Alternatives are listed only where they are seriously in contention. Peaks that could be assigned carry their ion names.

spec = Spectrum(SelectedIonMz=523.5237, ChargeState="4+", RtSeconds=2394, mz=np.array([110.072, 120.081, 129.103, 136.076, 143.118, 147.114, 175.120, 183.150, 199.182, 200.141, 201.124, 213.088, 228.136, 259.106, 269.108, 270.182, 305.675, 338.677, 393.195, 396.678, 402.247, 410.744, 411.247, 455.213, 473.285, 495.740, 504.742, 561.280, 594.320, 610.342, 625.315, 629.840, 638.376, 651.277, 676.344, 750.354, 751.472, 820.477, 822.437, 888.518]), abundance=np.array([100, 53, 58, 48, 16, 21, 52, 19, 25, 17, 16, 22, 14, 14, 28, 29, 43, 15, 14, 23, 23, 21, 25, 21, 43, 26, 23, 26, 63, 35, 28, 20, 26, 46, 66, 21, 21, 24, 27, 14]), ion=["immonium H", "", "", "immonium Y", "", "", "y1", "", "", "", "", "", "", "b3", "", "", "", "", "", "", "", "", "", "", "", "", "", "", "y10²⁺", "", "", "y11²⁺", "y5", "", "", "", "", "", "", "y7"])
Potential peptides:
1) SGNYINLAAPSDHINVHLR (90%)
Matched intensity: 28%
Backbone bonds with an ion: 6 of 18
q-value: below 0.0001
Neutral mass: 2090.066 Da
Residues the ladder does not order: S1-N3, Y4-A8, P10-D12, H13-I14, N15-L18

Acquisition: Proteins were subjected to digestion with trypsin. The fragmentation method was HCD.